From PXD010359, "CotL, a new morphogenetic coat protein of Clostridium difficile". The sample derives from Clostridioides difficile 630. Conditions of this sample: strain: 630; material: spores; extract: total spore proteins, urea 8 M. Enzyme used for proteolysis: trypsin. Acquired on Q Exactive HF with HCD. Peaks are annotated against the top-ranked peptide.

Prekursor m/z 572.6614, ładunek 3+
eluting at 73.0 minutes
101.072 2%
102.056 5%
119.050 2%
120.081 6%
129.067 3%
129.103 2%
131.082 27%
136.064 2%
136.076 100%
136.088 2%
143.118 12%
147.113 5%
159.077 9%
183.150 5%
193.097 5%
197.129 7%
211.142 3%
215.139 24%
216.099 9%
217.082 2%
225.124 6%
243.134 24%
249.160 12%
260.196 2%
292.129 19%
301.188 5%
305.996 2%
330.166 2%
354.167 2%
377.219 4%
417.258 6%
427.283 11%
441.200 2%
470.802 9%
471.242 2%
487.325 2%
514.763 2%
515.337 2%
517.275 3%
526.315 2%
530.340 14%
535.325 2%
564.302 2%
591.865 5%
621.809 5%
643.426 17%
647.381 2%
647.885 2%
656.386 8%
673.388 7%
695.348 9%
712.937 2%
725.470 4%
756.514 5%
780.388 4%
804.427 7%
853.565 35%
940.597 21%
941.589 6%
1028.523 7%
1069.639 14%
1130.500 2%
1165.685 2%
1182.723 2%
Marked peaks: 147.113 is y1+ +K, 417.258 is y3+ +NR, 530.340 is y4+ +L, 643.426 is y5+ +I, 756.514 is y6+ +I, 853.565 is y7+ +P, 427.283 is y7++, 940.597 is y8+ +S, 470.802 is y8++, 1069.639 is y9+ +E, 535.325 is y9++, 1182.723 is y10+ +I, 591.865 is y10++, 656.386 is y11++ +E, 129.067 is b2+ +AG, 292.129 is b3+ +Y, 129.103 is y1-H2O+, 526.315 is y9-H2O++, 647.381 is y11-H2O++, 101.072 is a2+, 183.150 is internal PI-CO, 211.142 is internal PI, 215.139 is internal IE-CO, 217.082 is internal ES, 225.124 is internal IE-H2O, 243.134 is internal IE, 330.166 is internal IES, 102.056 is imm E, 136.076 is imm Y, 647.885 is y11-H2O++ M+1
Suggested sequence: AGYIEIESPIILNRK (prob. 0.99)
Calculated mass: 1714.9618 Da
Precursor mass error: +0.3 ppm
Cleavages seen: 12 of 14
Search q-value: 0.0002
Source protein: Threonine--tRNA ligase (thrS, Q189B8)
Residues: 287-301
Precursor neutral mass: 1714.962 Da